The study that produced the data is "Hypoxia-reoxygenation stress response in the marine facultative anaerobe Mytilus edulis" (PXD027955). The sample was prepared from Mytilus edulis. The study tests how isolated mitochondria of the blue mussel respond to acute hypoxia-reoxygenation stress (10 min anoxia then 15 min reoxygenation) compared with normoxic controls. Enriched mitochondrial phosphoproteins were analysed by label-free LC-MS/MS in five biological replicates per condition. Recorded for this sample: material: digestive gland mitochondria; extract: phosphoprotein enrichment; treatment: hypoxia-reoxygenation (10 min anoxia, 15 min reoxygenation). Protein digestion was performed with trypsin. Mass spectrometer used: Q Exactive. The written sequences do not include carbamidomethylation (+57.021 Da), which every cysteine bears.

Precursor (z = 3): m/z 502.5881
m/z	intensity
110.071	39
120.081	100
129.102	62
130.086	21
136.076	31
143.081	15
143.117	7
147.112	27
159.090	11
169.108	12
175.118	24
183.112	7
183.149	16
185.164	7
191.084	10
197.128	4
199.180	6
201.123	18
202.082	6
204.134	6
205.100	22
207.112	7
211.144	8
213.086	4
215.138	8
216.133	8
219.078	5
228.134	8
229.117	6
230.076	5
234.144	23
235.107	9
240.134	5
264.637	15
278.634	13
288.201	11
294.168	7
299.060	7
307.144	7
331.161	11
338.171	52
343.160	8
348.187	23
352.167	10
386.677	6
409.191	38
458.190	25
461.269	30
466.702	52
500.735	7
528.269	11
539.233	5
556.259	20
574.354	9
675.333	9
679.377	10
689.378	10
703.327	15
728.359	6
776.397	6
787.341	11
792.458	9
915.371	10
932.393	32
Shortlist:
#1 HRDFFNN[Deamidated]IINSK	0.98
Modifications: deamidation on N7
Molecular formula: C67H100N20O20
Calculated mass: 1504.7423 Da
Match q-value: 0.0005
Neutral mass: 1504.742 Da
Order not fixed by the main ion series: H1-R2
Labelled peaks: immonium H = 110.071; immonium F = 120.081; y1-H2O = 129.102; y1-NH3 = 130.086; y1 = 147.112; int N[Deamidated]I-CO = 201.123; int NS = 202.082; b3(2+) = 205.100; y2-H2O = 216.133; int IN = 228.134; int N[Deamidated]I = 229.117; int NN[Deamidated] = 230.076; y2 = 234.144; b4(2+) = 278.634; b2 = 294.168; y3-NH3 = 331.161; b5-H2O(2+) = 343.160; y3 = 348.187; b5(2+) = 352.167; b3 = 409.191; b7-NH3(2+) = 458.190; y4 = 461.269; b7(2+) = 466.702; a4 = 528.269; b4-NH3 = 539.233; b4 = 556.259; y5 = 574.354; a5 = 675.333; y6 = 689.378; b5 = 703.327; b7-NH3 = 915.371; b7 = 932.393